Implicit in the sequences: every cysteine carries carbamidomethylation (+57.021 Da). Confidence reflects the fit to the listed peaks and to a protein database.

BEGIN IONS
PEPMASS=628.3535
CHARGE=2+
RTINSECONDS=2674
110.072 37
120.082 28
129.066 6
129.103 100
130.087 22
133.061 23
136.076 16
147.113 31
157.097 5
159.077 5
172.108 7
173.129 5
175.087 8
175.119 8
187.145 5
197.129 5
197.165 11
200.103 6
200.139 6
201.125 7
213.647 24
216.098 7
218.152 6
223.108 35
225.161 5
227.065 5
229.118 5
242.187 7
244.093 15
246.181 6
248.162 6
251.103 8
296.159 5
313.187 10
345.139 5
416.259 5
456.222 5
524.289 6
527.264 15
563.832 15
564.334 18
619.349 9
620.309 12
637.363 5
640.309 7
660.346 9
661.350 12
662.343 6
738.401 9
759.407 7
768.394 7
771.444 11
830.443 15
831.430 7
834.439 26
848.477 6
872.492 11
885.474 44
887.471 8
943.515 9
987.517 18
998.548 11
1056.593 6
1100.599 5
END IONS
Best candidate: QALIANDLGNKV
Confidence: probable
Modified residues: none
Elemental formula: C54H94N16O18
Theoretical neutral mass: 1254.6932 Da
Error: -0.6 ppm
Matched intensity: 12%
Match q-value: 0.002
Order not shown by the fragments: N6-N10, K11-V12
Identified fragments:
y2: 246.181
y7: 759.407
y8: 830.443
y9: 943.515
y10: 1056.593
y11(2+): 564.334
b2: 200.103
b3: 313.187
b3-17: 296.159
a2: 172.108
prec-18(2+): 619.349

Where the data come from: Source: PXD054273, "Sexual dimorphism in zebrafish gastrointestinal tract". The sample was taken from Danio rerio. Conditions of this sample: material: gastrointestinal tract. Protease for the digest: trypsin. Instrument = Q Exactive HF; fragmentation = HCD.